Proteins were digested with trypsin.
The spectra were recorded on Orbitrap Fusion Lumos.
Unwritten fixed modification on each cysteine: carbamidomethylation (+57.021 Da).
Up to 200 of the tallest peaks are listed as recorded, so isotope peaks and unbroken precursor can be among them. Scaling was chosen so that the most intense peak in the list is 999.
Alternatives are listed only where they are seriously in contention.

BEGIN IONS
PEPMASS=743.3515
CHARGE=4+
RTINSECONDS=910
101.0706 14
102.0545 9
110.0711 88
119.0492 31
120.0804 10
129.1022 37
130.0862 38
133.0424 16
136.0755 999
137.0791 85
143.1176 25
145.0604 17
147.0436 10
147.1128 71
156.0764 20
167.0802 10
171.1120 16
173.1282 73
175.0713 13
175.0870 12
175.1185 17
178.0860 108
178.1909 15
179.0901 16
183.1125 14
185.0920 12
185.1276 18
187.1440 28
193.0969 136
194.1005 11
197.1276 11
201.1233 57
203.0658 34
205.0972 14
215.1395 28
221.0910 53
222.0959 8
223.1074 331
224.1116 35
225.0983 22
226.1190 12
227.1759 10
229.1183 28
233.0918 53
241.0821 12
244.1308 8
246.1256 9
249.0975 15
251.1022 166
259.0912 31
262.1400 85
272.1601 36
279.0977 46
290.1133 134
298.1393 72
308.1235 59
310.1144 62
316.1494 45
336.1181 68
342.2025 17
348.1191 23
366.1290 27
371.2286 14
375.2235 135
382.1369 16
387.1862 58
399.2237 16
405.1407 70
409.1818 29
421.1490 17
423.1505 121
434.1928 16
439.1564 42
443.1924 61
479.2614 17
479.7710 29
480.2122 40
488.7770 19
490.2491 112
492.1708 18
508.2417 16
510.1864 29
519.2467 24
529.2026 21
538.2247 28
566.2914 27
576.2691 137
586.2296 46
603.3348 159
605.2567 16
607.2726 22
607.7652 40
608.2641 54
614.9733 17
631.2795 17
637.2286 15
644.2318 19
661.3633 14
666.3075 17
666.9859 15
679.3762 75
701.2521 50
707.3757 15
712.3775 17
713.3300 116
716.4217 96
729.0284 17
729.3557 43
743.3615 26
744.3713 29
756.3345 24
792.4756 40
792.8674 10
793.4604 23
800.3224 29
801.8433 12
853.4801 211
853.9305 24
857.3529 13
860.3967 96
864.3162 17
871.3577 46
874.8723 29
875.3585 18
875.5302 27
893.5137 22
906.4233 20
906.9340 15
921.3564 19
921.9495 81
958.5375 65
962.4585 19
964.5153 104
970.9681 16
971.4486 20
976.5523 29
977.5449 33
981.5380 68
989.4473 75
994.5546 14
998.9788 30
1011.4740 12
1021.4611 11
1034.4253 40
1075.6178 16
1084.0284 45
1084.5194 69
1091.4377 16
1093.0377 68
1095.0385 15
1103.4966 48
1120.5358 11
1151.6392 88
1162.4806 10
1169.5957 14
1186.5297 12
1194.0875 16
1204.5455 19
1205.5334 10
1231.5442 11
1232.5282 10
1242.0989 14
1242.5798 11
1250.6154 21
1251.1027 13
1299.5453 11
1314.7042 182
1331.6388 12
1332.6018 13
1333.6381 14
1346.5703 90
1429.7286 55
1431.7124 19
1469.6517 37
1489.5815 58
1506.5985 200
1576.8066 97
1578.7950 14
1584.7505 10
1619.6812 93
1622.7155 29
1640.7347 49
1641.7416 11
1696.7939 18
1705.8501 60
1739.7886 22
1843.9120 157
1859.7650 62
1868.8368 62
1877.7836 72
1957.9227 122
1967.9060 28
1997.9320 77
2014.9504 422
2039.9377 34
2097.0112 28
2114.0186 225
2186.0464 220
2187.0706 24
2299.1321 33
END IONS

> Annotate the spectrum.
175.12 [y1]; 519.25 [y4]; 576.27 [y5]; 713.33 [y6]; 860.40 [y7]; 989.45 [y8]; 1103.50 [y9]; 1231.54 [y10]; 1346.57 [y11]; 1506.60 [y12]; 1619.68 [y13]; 874.87 [y14++]; 1877.78 [y15]; 215.14 [b2]; 566.29 [b5]; 679.38 [b6]; 792.48 [b7]; 893.51 [b8]; 994.55 [b9]; 971.45 [y8-H2O]; 607.27 [y10-H2O++]; 607.77 [y10-NH3++]; 1489.58 [y12-NH3]; 801.84 [y13-NH3++]; 1859.77 [y15-H2O]; 197.13 [b2-H2O]; 661.36 [b6-H2O]; 976.55 [b9-H2O]; 488.78 [b9-H2O++]; 1075.62 [b10-H2O]; 1120.54 [b19-H2O++]; 187.14 [a2]; 101.07 [imm(Q)]; 102.05 [imm(E)]; 110.07 [imm(H)]; 120.08 [imm(F)]; 133.04 [imm(C(cam))]; 608.26 [y10-NH3++ iso1]

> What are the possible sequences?
TIVHDLLTTVEELCDQNEFHGSQER
Estimated confidence: secure, 99%